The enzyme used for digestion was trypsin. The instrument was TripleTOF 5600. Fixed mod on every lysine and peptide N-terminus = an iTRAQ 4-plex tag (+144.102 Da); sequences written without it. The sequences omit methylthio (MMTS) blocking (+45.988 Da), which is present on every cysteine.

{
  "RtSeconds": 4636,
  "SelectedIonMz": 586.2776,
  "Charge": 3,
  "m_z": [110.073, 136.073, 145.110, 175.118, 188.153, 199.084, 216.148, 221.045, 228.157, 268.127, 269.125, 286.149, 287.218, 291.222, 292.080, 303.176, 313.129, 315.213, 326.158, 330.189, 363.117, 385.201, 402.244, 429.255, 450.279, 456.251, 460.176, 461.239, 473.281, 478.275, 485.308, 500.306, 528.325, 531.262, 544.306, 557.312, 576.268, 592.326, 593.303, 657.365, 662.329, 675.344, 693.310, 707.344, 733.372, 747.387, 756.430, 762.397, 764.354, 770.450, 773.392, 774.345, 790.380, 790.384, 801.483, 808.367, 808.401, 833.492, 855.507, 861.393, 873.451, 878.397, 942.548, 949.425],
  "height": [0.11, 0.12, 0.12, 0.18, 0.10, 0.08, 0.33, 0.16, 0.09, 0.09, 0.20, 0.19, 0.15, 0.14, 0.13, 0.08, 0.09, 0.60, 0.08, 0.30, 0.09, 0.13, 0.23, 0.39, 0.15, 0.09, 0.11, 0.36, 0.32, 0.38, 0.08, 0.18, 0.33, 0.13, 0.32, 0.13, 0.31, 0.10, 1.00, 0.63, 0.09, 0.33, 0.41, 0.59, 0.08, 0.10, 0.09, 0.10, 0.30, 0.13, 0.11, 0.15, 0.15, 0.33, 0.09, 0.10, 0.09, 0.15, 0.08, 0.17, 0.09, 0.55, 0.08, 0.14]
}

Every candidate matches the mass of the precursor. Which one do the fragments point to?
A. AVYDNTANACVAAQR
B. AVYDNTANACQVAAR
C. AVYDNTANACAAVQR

AVYDNTANACAAVQR, choice C. b and y ion matches: 12 for A, 11 for B and 14 for C.

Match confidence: confident
Assignments:
  136.073 Imm-Y
  145.110 tag ion
  175.118 y1
  188.153 a1
  216.148 b1
  286.149 y2-17
  287.218 a2
  292.080 ACA internal
  303.176 y2
  315.213 b2
  363.117 ACAA internal
  402.244 y3
  450.279 a3
  456.251 y4-17
  473.281 y4
  478.275 b3
  593.303 b4
  693.310 y6
  707.344 b5
  764.354 y7
  790.384 b6-18
  808.401 b6
  878.397 y8
  949.425 y9